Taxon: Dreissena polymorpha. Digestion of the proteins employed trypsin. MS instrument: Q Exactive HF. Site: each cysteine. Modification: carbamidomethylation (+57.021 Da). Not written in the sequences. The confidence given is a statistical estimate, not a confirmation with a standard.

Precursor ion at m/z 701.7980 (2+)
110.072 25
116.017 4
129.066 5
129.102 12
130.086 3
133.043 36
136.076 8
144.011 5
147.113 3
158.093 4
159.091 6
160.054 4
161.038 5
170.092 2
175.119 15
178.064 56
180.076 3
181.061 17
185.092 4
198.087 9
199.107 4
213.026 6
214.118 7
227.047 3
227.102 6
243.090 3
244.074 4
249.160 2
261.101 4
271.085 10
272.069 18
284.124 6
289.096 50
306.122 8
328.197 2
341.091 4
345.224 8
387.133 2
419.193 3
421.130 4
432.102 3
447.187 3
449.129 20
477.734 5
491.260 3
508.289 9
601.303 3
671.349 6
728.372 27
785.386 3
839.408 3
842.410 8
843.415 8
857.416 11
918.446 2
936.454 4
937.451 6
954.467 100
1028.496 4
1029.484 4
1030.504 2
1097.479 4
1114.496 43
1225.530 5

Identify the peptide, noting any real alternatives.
{"CQCPEGYYGLR": 0.99}

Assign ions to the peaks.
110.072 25 ?
116.017 4 ?
129.066 5 ?
129.102 12 ?
130.086 3 ?
133.043 36 a1
136.076 8 immonium Y
144.011 5 ?
147.113 3 ?
158.093 4 y1-17
159.091 6 ?
160.054 4 ?
161.038 5 ?
170.092 2 ?
175.119 15 y1
178.064 56 ?
180.076 3 ?
181.061 17 ?
185.092 4 ?
198.087 9 ?
199.107 4 internal-PE-28
213.026 6 ?
214.118 7 ?
227.047 3 ?
227.102 6 internal-PE
243.090 3 ?
244.074 4 ?
249.160 2 ?
261.101 4 a2
271.085 10 b2-18
272.069 18 b2-17
284.124 6 internal-PEG
289.096 50 b2
306.122 8 ?
328.197 2 y3-17
341.091 4 ?
345.224 8 y3
387.133 2 internal-CPE
419.193 3 ?
421.130 4 a3
432.102 3 b3-17
447.187 3 internal-PEGY
449.129 20 b3
477.734 5 y8^2
491.260 3 y4-17
508.289 9 y4
601.303 3 ?
671.349 6 y5
728.372 27 y6
785.386 3 ?
839.408 3 y7-18
842.410 8 ?
843.415 8 ?
857.416 11 y7
918.446 2 ?
936.454 4 y8-18
937.451 6 ?
954.467 100 y8
1028.496 4 ?
1029.484 4 ?
1030.504 2 ?
1097.479 4 y9-17
1114.496 43 y9
1225.530 5 y10-17

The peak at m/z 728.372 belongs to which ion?
m/z 728.372 is assigned as y6, that is, the last 6 residues (GYYGLR), charge 1+.

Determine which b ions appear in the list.
b2 and b3.